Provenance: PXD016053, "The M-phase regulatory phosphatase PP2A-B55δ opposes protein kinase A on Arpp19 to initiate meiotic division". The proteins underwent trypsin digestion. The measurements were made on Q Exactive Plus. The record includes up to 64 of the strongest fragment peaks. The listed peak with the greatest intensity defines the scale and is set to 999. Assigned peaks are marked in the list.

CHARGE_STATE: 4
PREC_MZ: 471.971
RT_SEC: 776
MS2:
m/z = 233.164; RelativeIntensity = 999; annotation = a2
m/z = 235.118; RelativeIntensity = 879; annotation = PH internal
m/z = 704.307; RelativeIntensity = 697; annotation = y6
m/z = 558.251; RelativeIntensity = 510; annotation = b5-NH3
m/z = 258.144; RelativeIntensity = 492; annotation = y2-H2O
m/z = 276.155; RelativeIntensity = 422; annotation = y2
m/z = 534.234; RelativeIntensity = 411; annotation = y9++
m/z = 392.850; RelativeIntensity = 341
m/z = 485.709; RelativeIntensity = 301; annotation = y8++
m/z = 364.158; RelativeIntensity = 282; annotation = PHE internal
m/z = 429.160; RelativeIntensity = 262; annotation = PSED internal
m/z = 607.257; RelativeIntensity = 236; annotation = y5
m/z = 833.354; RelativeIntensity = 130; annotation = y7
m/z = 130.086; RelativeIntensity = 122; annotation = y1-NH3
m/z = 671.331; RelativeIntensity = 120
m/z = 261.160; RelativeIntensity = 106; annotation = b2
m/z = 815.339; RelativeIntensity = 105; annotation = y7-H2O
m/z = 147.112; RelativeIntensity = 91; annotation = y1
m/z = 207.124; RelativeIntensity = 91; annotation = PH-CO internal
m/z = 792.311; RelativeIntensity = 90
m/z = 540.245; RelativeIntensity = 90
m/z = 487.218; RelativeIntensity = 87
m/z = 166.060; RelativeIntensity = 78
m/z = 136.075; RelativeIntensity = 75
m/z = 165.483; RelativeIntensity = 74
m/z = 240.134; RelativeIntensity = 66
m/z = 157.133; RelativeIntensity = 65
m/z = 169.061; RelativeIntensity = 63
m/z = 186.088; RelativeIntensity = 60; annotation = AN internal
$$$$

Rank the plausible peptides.
1) FIANEKDPHEPSEDEK (secure)